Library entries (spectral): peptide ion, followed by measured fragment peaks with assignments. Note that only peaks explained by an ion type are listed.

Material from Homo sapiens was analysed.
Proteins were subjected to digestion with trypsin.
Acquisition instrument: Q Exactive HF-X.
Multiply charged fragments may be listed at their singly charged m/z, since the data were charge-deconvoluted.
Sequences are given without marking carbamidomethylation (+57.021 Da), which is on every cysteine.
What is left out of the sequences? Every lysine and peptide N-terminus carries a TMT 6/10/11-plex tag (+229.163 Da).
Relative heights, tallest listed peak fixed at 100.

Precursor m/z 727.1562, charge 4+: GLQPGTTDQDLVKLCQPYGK
#1 MZ 101.0712 INT 9 immonium Q
#2 MZ 136.0761 INT 12 immonium Y
#3 MZ 230.1709 INT 66 whole tag
#4 MZ 244.0935 INT 8 DQ internal
#5 MZ 372.2818 INT 8 a2+
#6 MZ 376.2767 INT 17 y1+
#7 MZ 400.2768 INT 25 b2+
#8 MZ 433.2983 INT 33 y2+
#9 MZ 457.3348 INT 7 VK internal
#10 MZ 472.2051 INT 7 DQDL internal
#11 MZ 500.3408 INT 14 a3+
#12 MZ 528.3359 INT 100 b3+
#13 MZ 570.4193 INT 9 LVK internal
#14 MZ 596.3624 INT 21 y3+
#15 MZ 682.4105 INT 14 b5+
#16 MZ 693.4153 INT 68 y4+
#17 MZ 783.4581 INT 13 b6+
#18 MZ 866.4958 INT 7 b7-H2O+
#19 MZ 999.5336 INT 7 b8+
#20 MZ 1242.6193 INT 10 b10+
#21 MZ 1451.8497 INT 13 y8+
#22 MZ 1550.9174 INT 13 y9+
#23 MZ 1664.0018 INT 8 y10+
#24 MZ 1812.0358 INT 7 b13+
Certainty: very high, 99%

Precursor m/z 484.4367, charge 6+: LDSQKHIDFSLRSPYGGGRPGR
#1 MZ 110.0716 INT 100 immonium H
#2 MZ 112.0872 INT 11 immonium R-NH3
#3 MZ 120.0811 INT 35 immonium F
#4 MZ 136.0761 INT 11 immonium Y
#5 MZ 175.1195 INT 20 y1+
#6 MZ 230.1710 INT 90 whole tag
#7 MZ 235.1085 INT 23 FS internal
#8 MZ 328.6841 INT 11 y7++
#9 MZ 329.1948 INT 29 y3+
#10 MZ 343.2552 INT 10 b1+
#11 MZ 458.2823 INT 40 b2+
#12 MZ 545.3140 INT 12 b3+
#13 MZ 639.3340 INT 12 y7-NH3+
#14 MZ 673.3738 INT 8 b4+
#15 MZ 819.4245 INT 15 y8+
#16 MZ 916.4773 INT 25 y9+
#17 MZ 1002.6377 INT 56 a5+
#18 MZ 1003.5097 INT 18 y10+
#19 MZ 1030.6324 INT 92 b5+
#20 MZ 1139.6974 INT 39 a6+
#21 MZ 1142.5836 INT 10 y11-NH3+
#22 MZ 1167.6919 INT 36 b6+
#23 MZ 1342.7015 INT 22 y13-NH3+
#24 MZ 1359.7269 INT 11 y13+
#25 MZ 1395.8038 INT 26 b8+
#26 MZ 1451.2996 INT 9 precursor++
#27 MZ 1489.7711 INT 9 y14-NH3+
#28 MZ 1506.7969 INT 79 y14+
#29 MZ 1604.7974 INT 17 y15-NH3+
#30 MZ 1621.8245 INT 82 y15+
#31 MZ 1734.9092 INT 40 y16+
Certainty: very high, 99%

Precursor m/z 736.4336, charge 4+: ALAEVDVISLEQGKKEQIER
#1 MZ 102.0552 INT 7 immonium E
#2 MZ 175.1195 INT 30 y1+
#3 MZ 187.1083 INT 4 VD-CO internal
#4 MZ 201.1240 INT 5 IS internal
#5 MZ 215.1034 INT 11 VD internal
#6 MZ 230.1710 INT 36 whole tag
#7 MZ 273.2133 INT 6 a1+
#8 MZ 301.2082 INT 16 b1+
#9 MZ 414.2927 INT 17 b2+
#10 MZ 485.3299 INT 27 b3+
#11 MZ 545.3058 INT 7 y4+
#12 MZ 586.3780 INT 5 a4+
#13 MZ 614.3732 INT 68 b4+
#14 MZ 713.4412 INT 17 b5+
#15 MZ 828.4696 INT 100 b6+
#16 MZ 927.5382 INT 24 b7+
#17 MZ 1445.8895 INT 12 y8+
#18 MZ 1556.9225 INT 8 y9-NH3+
#19 MZ 1573.9478 INT 21 y9+
#20 MZ 1702.9915 INT 23 y10+
#21 MZ 1816.0754 INT 23 y11+
#22 MZ 1886.0848 INT 13 y12-NH3+
#23 MZ 1903.1084 INT 86 y12+
#24 MZ 2016.1927 INT 50 y13+
#25 MZ 2115.2620 INT 23 y14+
#26 MZ 2230.2886 INT 17 y15+
#27 MZ 2329.3535 INT 6 y16+
#28 MZ 2768.5908 INT 11 b19+
#29 MZ 2942.7234 INT 54 precursor+
Certainty: very high, 99%